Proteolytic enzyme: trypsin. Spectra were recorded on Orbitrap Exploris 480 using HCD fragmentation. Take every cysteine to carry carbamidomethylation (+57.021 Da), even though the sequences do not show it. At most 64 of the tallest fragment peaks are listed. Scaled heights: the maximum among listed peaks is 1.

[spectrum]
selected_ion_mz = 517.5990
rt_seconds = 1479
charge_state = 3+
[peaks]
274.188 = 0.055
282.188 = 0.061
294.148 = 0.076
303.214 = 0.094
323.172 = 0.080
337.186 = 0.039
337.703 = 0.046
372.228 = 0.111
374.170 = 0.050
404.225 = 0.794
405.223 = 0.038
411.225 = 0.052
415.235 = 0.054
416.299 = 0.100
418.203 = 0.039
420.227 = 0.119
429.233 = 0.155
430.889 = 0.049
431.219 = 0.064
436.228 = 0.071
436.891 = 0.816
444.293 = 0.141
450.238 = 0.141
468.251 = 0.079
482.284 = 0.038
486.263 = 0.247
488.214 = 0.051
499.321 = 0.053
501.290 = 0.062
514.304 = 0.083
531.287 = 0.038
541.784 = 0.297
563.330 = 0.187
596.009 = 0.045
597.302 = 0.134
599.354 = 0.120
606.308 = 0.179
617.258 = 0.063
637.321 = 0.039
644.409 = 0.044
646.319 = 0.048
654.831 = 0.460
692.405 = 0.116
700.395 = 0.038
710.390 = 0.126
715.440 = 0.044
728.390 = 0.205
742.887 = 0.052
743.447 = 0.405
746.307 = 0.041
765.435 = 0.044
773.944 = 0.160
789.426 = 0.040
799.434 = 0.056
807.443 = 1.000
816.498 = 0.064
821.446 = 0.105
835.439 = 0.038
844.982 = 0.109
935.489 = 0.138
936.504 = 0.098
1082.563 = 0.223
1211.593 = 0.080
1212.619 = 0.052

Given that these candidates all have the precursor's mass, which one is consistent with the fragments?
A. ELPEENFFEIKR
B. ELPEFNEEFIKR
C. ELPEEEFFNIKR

Option: B; peptide: ELPEFNEEFIKR.

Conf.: 0.99
Fragment annotation: 282.188 (y4(2+)) | 303.214 (y2) | 337.703 (y5-H2O(2+)) | 374.170 (int. PEF) | 411.225 (y6(2+)) | 416.299 (y3) | 436.891 (y10(3+)) | 468.251 (y7(2+)) | 488.214 (int. PEFN) | 541.784 (y8(2+)) | 597.302 (y9-H2O(2+)) | 606.308 (y9(2+)) | 617.258 (int. PEFNE) | 646.319 (y10-NH3(2+)) | 654.831 (y10(2+)) | 692.405 (y5) | 821.446 (y6) | 935.489 (y7) | 1082.563 (y8) | 1211.593 (y9)